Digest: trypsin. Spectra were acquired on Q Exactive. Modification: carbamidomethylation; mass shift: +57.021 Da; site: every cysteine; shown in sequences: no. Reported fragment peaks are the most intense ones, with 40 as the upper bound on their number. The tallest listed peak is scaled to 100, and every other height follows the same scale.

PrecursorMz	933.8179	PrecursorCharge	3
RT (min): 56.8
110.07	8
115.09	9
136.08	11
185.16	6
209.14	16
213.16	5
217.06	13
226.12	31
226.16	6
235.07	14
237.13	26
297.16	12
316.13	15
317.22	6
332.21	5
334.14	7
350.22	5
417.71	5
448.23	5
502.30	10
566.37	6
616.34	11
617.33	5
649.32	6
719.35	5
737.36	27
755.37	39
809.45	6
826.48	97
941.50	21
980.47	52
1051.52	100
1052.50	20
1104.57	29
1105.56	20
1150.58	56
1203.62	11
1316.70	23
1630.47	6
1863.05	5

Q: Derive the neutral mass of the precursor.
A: Evaluating 3 × (m/z − 1.00728) gives 2798.432 Da.

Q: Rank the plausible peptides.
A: HVISSGSSPQAVM(ox)SVLVYDPLNNAGLK, 0.99

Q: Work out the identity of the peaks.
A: 1051.52 is b11 | 826.48 is y8 | 1150.58 is b12 | 980.47 is b10 | 755.37 is b8 | 226.12 is int PQ | 1104.57 is y10 | 737.36 is b8-H2O | 237.13 is b2 | 1316.70 is y12 | 941.50 is y9 | 209.14 is a2 | 316.13 is int VM(ox)S-H2O | 235.07 is int M(ox)S | 217.06 is int M(ox)S-H2O | 297.16 is int PQA | 616.34 is y6 | 136.08 is immonium Y | 1203.62 is y11 | 502.30 is y5 | 110.07 is immonium H | 334.14 is int VM(ox)S | 649.32 is b13++ | 185.16 is int VI-CO | 317.22 is y3 | 809.45 is y8-NH3 | 350.22 is b3 | 213.16 is int VI | 332.21 is b3-H2O | 417.71 is b9-H2O++

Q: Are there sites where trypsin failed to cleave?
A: It has none.